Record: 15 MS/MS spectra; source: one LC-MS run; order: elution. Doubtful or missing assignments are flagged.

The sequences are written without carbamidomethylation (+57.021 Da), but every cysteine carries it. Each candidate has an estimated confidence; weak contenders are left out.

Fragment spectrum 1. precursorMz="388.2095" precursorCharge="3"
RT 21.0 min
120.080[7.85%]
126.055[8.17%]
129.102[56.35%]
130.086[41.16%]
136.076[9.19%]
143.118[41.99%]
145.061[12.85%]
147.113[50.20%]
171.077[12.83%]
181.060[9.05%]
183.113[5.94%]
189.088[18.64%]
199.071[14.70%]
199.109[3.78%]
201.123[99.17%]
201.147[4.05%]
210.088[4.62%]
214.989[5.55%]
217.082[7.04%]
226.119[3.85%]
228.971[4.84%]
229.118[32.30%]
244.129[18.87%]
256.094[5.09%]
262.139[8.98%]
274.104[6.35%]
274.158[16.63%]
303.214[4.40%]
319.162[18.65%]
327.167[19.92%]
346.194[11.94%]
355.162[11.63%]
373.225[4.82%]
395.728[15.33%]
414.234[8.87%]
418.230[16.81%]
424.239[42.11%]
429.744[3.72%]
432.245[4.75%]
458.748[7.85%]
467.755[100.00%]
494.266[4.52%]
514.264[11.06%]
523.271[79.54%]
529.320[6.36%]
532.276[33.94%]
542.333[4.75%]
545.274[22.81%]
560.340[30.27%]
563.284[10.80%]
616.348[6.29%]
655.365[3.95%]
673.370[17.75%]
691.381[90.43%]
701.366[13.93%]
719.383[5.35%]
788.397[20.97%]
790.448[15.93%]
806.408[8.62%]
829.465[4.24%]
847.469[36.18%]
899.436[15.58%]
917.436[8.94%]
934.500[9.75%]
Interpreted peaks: 467.755 is y9^2+ | 201.123 is a2 | 691.381 is y6 | 523.271 is y10-H2O^2+ | 129.102 is y1-H2O | 147.113 is y1 | 424.239 is y8^2+ | 130.086 is y1-NH3 | 847.469 is y8 | 532.276 is y10^2+ | 229.118 is b2 | 560.340 is y5 | 244.129 is y2-H2O | 319.162 is y3 | 189.088 is internal ES-CO | 673.370 is y6-H2O | 418.230 is y4 | 274.158 is internal MK[Methyl] | 790.448 is y7 | 395.728 is y7^2+ | 199.071 is internal ES-H2O | 145.061 is internal SG | 346.194 is y6^2+ | 355.162 is b4-H2O | 934.500 is y9 | 262.139 is y2 | 414.234 is internal K[Methyl]VGD | 458.748 is y9-H2O^2+ | 217.082 is internal ES | 274.104 is internal ESG | 256.094 is internal ESG-H2O | 373.225 is internal VMK[Methyl] | 542.333 is y5-H2O | 829.465 is y8-H2O
Call: VESGVMK[Methyl]VGDK
Estimated confidence: highly likely
Other contenders: none in contention
Molecular formula: C49H87N13O17S; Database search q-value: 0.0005

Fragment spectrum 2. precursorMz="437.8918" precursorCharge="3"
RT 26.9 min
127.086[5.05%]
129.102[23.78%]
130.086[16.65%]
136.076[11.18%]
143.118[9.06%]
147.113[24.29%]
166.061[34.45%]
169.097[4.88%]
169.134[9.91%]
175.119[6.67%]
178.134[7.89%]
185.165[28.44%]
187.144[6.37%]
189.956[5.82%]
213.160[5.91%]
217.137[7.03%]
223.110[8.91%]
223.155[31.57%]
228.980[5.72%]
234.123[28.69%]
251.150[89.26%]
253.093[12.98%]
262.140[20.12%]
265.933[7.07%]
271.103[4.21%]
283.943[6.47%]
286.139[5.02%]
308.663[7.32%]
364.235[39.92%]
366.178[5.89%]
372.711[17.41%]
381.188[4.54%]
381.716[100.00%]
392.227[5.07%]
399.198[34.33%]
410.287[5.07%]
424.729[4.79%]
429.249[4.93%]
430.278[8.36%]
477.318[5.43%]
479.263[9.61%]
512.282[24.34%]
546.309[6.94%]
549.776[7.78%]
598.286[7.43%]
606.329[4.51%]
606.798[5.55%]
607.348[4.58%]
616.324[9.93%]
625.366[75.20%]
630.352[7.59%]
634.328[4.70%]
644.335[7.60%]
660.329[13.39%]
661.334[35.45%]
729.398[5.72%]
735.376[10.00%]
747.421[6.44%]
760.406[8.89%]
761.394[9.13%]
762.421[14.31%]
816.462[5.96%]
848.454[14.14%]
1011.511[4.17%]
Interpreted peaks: 147.113 is y1 | 129.102 is y1-H2O | 130.086 is y1-NH3 | 848.454 is b7 | 136.076 is immonium Y | 735.376 is y6 | 549.776 is y9^2+ | 598.286 is y10-NH3^2+ | 606.798 is y10^2+ | 424.729 is b7^2+ | 606.329 is y5 | 1011.511 is y8
Call: VNSYLEK[Methyl]MGEK
Estimated confidence: less likely
Other contenders: VNSYLEKMGE[Methyl]K [less likely]
The fragments leave the site open.

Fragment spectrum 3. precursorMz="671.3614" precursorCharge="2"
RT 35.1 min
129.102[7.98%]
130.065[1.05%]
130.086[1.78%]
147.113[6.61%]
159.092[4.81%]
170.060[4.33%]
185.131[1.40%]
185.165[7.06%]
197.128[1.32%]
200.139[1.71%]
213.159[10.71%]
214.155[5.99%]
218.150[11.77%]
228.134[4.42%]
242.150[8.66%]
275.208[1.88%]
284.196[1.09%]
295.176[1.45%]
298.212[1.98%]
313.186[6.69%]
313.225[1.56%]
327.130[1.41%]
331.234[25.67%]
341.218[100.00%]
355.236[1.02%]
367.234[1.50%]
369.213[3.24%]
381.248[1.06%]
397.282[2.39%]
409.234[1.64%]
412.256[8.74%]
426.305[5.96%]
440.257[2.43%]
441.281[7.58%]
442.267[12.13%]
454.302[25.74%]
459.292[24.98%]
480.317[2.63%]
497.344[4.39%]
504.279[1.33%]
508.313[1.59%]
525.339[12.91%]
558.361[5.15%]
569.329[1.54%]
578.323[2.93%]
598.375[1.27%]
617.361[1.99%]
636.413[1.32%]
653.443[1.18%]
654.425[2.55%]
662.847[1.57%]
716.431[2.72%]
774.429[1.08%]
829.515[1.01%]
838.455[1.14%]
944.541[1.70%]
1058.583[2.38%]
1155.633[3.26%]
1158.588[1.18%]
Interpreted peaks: none
Call: unassigned

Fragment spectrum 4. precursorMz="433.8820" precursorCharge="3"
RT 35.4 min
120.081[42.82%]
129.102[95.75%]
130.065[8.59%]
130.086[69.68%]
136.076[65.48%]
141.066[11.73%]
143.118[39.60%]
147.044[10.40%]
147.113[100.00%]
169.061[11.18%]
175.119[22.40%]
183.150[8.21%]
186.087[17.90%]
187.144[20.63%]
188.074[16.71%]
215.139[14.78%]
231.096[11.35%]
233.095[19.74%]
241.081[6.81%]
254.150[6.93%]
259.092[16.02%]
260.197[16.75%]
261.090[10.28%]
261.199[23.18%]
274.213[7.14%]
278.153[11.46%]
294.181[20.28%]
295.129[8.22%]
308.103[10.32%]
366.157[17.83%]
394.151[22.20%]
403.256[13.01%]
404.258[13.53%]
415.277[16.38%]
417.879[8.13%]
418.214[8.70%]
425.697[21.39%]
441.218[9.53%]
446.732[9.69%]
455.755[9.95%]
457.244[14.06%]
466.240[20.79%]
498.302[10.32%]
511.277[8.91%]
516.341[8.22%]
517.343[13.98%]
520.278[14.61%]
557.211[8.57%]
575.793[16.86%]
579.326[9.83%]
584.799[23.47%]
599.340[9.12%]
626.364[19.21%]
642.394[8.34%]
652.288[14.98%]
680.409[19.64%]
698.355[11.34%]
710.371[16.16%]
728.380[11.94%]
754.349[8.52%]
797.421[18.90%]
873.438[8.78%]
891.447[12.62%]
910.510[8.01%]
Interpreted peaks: 147.113 is y1 | 129.102 is y1-H2O | 130.086 is y1-NH3 | 136.076 is immonium Y | 584.799 is y9^2+ | 233.095 is a2 | 797.421 is y6 | 575.793 is y9-H2O^2+ | 520.278 is y8^2+ | 278.153 is y2 | 698.355 is y5 | 261.090 is b2 | 455.755 is y7^2+ | 441.218 is y3 | 511.277 is y8-H2O^2+ | 910.510 is y7
Call: MEEIVK[Methyl]DYMK
Estimated confidence: about even
Other contenders: MEEIVKD[Methyl]YMK [less likely]
The fragments leave the site open.

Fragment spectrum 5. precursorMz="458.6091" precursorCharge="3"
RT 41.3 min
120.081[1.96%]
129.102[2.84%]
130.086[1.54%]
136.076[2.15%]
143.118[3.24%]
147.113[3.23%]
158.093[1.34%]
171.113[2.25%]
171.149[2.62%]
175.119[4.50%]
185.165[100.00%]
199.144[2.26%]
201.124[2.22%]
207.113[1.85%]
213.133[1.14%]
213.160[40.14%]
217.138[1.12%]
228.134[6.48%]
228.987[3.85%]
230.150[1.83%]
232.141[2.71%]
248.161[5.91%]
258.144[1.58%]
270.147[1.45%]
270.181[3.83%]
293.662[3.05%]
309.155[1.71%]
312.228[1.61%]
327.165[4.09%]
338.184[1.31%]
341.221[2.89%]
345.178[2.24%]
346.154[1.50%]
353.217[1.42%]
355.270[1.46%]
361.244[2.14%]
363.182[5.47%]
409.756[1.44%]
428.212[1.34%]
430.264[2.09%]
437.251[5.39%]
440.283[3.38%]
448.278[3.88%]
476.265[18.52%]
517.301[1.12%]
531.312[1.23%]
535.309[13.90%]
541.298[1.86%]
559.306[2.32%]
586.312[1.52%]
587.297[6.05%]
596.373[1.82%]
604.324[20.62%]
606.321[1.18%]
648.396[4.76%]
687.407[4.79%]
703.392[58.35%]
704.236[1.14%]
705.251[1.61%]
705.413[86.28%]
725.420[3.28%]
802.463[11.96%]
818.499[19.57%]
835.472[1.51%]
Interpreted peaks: 437.251 is y3 | 687.407 is precursor^2+ | 175.119 is y1 | 270.181 is b5^2+ | 440.283 is b4 | 725.420 is b7 | 136.076 is immonium Y | 230.150 is b2 | 596.373 is b6 | 835.472 is y7 | 158.093 is y1-NH3 | 338.184 is y2
Call: K[Methyl]SPIVGELVVYR
Estimated confidence: about even
Other contenders: none in contention

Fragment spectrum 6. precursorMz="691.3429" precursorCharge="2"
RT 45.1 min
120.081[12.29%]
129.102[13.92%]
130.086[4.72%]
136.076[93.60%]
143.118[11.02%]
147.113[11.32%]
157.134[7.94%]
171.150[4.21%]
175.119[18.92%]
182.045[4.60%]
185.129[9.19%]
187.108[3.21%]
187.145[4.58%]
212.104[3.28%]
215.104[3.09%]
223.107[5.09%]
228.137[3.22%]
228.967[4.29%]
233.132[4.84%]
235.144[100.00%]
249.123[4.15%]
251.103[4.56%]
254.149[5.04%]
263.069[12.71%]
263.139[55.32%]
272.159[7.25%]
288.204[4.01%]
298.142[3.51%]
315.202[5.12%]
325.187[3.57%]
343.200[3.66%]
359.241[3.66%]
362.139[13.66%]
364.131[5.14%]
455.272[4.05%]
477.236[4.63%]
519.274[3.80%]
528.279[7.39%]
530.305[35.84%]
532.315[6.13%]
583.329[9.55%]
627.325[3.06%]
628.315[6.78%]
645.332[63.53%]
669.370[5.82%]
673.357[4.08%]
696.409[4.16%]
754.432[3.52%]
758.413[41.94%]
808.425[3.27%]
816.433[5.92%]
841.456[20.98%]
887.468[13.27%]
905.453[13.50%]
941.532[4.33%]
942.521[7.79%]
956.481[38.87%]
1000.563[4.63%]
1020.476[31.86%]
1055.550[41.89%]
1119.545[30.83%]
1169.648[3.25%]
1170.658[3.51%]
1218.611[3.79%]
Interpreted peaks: 235.144 is a2 | 136.076 is immonium Y | 645.332 is y6 | 263.139 is b2 | 758.413 is y7 | 1055.550 is y10-CH4SO | 956.481 is y9-CH4SO | 1020.476 is y9 | 1119.545 is y10 | 841.456 is y8-CH4SO | 175.119 is y1 | 362.139 is internal VDM[Oxidation] | 905.453 is y8 | 263.069 is internal DM[Oxidation] | 185.129 is internal AI | 157.134 is internal AI-CO | 628.315 is y6-NH3 | 477.236 is b4 | 673.357 is b6-CH4SO | 288.204 is y2 | 1218.611 is y11 | 359.241 is y3 | 187.108 is internal VD-CO | 215.104 is internal VD | 627.325 is y6-H2O
Call: YVVDM[Oxidation]LNGS[Formyl]AIR
Estimated confidence: highly likely
Other contenders: none in contention
Molecular formula: C59H96N16O20S; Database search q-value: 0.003

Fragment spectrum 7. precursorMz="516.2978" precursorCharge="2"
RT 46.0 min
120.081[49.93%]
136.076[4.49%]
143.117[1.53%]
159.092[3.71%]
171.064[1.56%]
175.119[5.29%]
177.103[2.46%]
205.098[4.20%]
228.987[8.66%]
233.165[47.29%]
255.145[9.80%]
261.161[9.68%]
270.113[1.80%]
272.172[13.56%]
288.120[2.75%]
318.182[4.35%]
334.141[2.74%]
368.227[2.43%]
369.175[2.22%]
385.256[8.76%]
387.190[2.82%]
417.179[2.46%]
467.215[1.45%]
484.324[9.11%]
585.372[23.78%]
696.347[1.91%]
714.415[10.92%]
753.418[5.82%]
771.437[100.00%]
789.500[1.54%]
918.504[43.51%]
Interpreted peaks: 771.437 is y7 | 120.081 is immonium F | 233.165 is a2 | 918.504 is y8 | 585.372 is y5 | 272.172 is y2 | 714.415 is y6 | 255.145 is y2-NH3 | 261.161 is b2 | 385.256 is y3 | 175.119 is y1 | 318.182 is b3 | 205.098 is internal FG | 387.190 is internal GESL | 334.141 is internal FGE | 177.103 is internal FG-CO | 368.227 is y3-NH3
Call: IFGESLLPR
Estimated confidence: almost certain
Other contenders: none in contention
Molecular formula: C48H78N12O13; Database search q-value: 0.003

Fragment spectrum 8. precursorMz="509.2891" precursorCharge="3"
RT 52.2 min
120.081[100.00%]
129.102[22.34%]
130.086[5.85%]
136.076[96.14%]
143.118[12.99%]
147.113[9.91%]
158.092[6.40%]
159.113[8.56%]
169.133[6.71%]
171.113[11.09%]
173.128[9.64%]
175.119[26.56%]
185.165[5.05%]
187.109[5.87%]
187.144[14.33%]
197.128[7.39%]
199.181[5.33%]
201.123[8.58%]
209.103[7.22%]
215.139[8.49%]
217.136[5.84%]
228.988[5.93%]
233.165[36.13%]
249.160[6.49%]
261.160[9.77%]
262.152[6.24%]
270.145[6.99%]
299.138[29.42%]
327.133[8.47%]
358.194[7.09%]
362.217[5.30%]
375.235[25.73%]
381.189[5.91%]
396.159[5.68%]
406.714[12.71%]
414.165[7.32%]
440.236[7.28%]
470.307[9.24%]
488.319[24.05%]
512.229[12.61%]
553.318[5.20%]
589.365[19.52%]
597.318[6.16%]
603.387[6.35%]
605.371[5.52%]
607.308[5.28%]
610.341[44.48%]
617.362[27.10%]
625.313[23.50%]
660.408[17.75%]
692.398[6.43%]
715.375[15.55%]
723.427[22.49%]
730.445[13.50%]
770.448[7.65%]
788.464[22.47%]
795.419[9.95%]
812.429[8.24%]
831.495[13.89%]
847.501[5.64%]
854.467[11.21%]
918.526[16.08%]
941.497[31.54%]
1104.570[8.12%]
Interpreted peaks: 175.119 is y1 | 375.235 is y3 | 488.319 is y4 | 625.313 is b6 | 788.464 is y8 | 589.365 is y5 | 660.408 is y6 | 512.229 is b5 | 795.419 is b8 | 470.307 is y4-H2O | 770.448 is y8-H2O | 209.103 is b2 | 158.092 is y1-NH3 | 262.152 is y2 | 597.318 is a6 | 381.189 is b4 | 607.308 is b6-H2O
Call: AHTAMLLGAATILSR
Estimated confidence: almost certain
Other contenders: none in contention
Molecular formula: C66H116N20O19S; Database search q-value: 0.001

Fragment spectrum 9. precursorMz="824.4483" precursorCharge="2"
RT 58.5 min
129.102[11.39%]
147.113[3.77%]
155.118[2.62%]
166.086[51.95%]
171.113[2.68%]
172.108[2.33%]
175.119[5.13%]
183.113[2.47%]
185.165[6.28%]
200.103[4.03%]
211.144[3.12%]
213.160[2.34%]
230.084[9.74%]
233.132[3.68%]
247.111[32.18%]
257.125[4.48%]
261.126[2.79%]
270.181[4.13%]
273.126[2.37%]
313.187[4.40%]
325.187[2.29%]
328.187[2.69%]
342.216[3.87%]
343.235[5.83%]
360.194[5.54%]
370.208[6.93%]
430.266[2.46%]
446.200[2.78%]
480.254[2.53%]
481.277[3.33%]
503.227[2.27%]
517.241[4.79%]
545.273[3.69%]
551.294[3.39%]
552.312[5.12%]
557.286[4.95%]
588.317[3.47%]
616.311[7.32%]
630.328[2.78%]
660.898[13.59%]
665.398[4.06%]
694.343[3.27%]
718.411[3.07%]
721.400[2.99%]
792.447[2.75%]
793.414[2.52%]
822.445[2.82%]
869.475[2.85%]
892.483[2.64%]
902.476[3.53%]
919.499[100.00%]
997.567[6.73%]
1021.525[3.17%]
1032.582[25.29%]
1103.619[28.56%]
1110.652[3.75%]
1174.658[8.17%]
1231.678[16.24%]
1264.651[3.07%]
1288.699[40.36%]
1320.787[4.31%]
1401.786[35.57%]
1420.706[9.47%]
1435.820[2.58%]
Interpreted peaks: 175.119 is y1 | 557.286 is y5 | 270.181 is b3 | 694.343 is y6 | 1021.525 is y9 | 1264.651 is y11 | 171.113 is b2 | 892.483 is y8 | 793.414 is y7
Call: GLVLDKEVVHPGMPR isolated at M+1
Estimated confidence: more likely than not
Other contenders: none in contention

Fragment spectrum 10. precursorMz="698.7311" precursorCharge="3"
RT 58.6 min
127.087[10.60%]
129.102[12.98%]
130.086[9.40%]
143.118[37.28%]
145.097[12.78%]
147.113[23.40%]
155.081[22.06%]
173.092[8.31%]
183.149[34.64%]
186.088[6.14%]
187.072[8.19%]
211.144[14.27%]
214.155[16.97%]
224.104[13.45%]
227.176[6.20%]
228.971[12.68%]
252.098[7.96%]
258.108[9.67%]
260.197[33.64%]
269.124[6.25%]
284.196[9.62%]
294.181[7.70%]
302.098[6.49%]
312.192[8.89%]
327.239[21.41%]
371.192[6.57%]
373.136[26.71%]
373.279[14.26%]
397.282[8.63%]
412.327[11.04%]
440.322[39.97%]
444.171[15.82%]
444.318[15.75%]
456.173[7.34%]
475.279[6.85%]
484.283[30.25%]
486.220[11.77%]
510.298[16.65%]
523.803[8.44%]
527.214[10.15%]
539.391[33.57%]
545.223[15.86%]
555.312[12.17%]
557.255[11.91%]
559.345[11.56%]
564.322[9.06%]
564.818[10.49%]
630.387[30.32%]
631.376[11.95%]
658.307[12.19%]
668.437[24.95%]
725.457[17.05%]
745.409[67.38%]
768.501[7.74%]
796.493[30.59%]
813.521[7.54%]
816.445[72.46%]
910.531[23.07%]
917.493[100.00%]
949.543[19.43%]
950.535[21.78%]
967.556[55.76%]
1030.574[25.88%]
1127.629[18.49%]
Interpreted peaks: 917.493 is y9 | 816.445 is y8 | 745.409 is y7 | 967.556 is b10 | 440.322 is b4 | 183.149 is internal PL-CO | 260.197 is y2 | 539.391 is b5 | 796.493 is b8 | 630.387 is y6 | 484.283 is b10^2+ | 373.136 is internal ADAD | 1030.574 is y10 | 668.437 is b6 | 147.113 is y1 | 910.531 is b9 | 155.081 is internal GP | 950.535 is b10-NH3 | 327.239 is b3 | 949.543 is b10-H2O | 1127.629 is y11 | 725.457 is b7 | 214.155 is b2 | 444.318 is y4 | 211.144 is internal PL | 373.279 is y3 | 129.102 is y1-H2O | 145.097 is internal TA-CO | 555.312 is y11-H2O^2+ | 559.345 is y5 | 412.327 is a4 | 127.087 is internal GP-CO | 564.818 is y11^2+ iso1 | 258.108 is internal EGA | 130.086 is y1-NH3 | 564.322 is y11^2+ | 312.192 is internal PLT | 523.803 is b11-H2O^2+ | 173.092 is internal TA | 187.072 is internal EG | 768.501 is a8 | 294.181 is internal PLT-H2O | 475.279 is b10-H2O^2+ | 371.192 is internal ADAI | 302.098 is internal DAD | 269.124 is internal NGP | 227.176 is internal LI | 186.088 is internal AN
Call: AK[Methyl]LIVEGANGPLTADADAILK
Estimated confidence: highly likely
Other contenders: none in contention
Molecular formula: C93H160N24O30; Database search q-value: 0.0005

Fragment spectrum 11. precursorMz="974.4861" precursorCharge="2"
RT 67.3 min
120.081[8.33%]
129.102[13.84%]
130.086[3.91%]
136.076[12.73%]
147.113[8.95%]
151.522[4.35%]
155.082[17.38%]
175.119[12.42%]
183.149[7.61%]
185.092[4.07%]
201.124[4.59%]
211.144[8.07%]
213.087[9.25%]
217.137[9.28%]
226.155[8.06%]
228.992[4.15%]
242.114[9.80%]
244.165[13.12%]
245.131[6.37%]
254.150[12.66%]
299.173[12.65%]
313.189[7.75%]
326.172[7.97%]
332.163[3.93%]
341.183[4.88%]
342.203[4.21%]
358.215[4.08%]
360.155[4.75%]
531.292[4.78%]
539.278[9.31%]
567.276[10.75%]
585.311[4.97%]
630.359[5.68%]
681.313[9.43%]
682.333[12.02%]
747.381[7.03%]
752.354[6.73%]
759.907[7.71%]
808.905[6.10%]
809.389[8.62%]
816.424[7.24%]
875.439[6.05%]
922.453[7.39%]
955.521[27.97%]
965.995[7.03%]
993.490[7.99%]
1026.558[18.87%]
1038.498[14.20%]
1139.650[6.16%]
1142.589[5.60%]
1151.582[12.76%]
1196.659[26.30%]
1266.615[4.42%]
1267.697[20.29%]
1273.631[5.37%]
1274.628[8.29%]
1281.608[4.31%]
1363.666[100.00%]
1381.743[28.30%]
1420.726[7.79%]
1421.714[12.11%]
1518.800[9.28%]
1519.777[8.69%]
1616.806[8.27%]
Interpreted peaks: 129.102 is y1-H2O | 136.076 is immonium Y | 147.113 is y1 | 120.081 is immonium F | 1274.628 is y10 | 816.424 is y13^2+ | 201.124 is b2 | 130.086 is y1-NH3
Call: LSDPLFM[Oxidation]ANYFKEDIK isolated at M+1
Estimated confidence: about even
Other contenders: none in contention

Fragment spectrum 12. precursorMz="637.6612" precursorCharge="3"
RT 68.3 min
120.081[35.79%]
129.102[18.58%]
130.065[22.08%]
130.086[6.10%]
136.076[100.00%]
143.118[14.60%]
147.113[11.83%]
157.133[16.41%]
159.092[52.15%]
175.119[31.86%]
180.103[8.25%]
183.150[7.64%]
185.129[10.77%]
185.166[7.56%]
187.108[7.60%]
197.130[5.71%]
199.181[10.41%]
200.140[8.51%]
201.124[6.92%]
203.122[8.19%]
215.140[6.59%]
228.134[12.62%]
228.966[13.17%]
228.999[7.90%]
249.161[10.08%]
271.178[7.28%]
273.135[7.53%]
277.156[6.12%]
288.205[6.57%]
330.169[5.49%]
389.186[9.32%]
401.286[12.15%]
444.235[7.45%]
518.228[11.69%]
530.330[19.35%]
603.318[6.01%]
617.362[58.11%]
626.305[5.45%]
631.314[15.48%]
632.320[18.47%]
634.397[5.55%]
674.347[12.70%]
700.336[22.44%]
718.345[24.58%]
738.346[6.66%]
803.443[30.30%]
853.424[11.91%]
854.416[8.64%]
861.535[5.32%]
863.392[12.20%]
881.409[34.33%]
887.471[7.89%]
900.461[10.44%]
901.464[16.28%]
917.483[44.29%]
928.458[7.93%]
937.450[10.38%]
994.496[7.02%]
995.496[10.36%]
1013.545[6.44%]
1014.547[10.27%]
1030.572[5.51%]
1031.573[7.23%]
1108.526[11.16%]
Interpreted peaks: none
Call: no confident match

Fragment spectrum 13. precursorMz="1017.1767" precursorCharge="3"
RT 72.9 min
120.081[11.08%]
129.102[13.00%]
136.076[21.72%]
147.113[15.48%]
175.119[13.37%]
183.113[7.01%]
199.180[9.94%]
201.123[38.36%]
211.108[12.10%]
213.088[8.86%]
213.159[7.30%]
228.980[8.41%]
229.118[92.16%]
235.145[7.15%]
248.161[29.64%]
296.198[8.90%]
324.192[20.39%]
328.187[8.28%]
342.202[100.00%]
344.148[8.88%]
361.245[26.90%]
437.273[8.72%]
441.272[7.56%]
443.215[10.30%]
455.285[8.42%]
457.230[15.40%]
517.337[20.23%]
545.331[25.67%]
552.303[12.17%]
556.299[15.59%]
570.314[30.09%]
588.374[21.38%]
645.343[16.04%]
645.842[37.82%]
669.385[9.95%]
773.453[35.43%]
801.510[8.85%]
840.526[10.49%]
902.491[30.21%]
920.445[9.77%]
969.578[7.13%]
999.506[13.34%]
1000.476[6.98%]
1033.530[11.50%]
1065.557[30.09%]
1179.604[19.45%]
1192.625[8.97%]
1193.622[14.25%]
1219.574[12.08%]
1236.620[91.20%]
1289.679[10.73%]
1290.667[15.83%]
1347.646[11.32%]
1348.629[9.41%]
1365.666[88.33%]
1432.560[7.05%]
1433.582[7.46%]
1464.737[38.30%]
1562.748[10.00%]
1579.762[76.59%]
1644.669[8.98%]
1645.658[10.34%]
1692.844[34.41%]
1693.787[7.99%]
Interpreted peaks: 229.118 is b2 | 1236.620 is y21^2+ | 201.123 is a2 | 545.331 is y5 | 136.076 is immonium Y | 147.113 is y1 | 999.506 is y17-H2O^2+ | 129.102 is y1-H2O | 211.108 is b2-H2O | 1033.530 is b10 | 120.081 is immonium F | 840.526 is y8 | 920.445 is b9 | 296.198 is internal PVV | 969.578 is y9
Call: DLPHGGETIIFTSCM[Oxidation]YQIEPVVPTLSK isolated at M+1
Estimated confidence: more likely than not
Other contenders: none in contention

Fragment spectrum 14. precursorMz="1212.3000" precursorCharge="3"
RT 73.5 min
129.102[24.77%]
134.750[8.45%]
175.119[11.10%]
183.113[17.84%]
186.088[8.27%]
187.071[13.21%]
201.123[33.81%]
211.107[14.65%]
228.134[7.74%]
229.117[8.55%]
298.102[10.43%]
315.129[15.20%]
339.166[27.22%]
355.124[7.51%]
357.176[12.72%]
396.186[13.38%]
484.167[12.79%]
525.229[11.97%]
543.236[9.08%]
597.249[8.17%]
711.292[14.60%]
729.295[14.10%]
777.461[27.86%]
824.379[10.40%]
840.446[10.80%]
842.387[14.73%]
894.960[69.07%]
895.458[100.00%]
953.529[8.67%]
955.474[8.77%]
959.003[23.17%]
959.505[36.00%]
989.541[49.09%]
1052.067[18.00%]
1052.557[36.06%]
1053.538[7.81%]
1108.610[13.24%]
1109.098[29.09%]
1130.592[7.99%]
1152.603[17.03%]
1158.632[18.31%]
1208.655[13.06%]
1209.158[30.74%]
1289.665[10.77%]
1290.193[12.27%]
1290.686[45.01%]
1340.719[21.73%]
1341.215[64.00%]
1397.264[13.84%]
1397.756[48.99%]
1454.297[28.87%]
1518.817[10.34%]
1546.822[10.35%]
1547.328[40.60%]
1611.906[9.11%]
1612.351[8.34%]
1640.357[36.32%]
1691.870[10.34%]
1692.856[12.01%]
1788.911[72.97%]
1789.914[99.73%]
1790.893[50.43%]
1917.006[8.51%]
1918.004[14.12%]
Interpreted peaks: 895.458 is y16^2+ iso1 | 1789.914 is y16 iso1 | 1788.911 is y16 | 894.960 is y16^2+ | 989.541 is y9 | 959.505 is y17^2+ iso1 | 1209.158 is y22^2+ iso1 | 777.461 is y7 | 959.003 is y17^2+ | 1052.067 is y19^2+ | 1152.603 is y10 | 1918.004 is y17 iso1 | 1108.610 is y20^2+ | 1208.655 is y22^2+ | 175.119 is y1 | 1289.665 is y11 | 1691.870 is y15 | 1917.006 is y17 | 597.249 is b6-H2O
Call: EIQ[Deamidated]GEGEILTFTVISVKPPSFAHYPDYVVGIAR isolated at M+1
Estimated confidence: highly likely
Other contenders: none in contention
Molecular formula: C169H257N39O50

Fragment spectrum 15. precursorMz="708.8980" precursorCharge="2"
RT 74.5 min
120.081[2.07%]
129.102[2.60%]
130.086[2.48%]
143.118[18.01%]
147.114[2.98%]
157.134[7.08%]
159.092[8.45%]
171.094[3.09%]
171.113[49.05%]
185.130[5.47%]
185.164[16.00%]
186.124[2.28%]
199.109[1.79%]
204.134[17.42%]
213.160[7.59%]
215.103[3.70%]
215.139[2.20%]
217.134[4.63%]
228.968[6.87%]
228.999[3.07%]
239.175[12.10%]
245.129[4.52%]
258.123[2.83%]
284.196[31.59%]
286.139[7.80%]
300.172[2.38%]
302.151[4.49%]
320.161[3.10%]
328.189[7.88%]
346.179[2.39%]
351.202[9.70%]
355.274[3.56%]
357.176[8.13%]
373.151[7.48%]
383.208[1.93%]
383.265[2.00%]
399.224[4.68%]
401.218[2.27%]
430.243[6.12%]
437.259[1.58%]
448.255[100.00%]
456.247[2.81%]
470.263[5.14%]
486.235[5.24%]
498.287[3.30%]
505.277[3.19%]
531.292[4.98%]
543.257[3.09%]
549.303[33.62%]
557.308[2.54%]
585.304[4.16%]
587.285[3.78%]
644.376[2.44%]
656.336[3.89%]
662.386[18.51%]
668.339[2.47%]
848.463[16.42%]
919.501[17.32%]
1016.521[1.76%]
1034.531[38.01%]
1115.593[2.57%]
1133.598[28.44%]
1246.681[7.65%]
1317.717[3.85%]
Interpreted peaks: none
Call: unknown

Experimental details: Conditions of this sample: organism: Metallosphaera javensis; material: whole cells; treatment: none (host monoculture). Digestion enzyme: trypsin. Mass spectrometer Orbitrap Exploris 480, fragmentation HCD.